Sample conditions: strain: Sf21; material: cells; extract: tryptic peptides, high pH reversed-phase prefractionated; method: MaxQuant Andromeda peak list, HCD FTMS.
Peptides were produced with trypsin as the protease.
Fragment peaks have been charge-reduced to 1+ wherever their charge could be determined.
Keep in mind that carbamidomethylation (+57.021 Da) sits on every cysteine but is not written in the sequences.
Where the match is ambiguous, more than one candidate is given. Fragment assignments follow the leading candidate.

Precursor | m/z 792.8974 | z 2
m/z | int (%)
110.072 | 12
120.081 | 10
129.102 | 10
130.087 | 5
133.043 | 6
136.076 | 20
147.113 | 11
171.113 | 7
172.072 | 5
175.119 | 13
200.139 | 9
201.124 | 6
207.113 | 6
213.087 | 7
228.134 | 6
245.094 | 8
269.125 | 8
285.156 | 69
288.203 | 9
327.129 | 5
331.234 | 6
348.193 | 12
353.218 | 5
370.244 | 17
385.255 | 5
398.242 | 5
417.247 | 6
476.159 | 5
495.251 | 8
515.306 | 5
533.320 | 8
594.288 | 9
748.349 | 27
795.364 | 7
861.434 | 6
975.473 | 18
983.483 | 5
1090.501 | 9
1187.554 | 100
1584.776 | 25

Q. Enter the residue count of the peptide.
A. Length: 14 residues.

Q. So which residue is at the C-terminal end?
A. It is arginine (R).

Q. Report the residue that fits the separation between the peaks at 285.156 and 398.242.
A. The interval measures 113.086 and matches leucine or isoleucine (L/I), residue mass 113.084.

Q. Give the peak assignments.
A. y10 1187.554, b3 285.156, y6 748.349, y8 975.473, a4 370.244, y1 175.119, y2 288.203, int(NL-CO) 200.139, y9 1090.501, b2 171.113, int(PD) 213.087, y7 861.434, y3 417.247, int(NL) 228.134, int(IS) 201.124, int(PDN) 327.129, b4 398.242, int(GN) 172.072

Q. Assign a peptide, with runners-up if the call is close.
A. IGNLPDNISEDELR
Estimated confidence: 0.99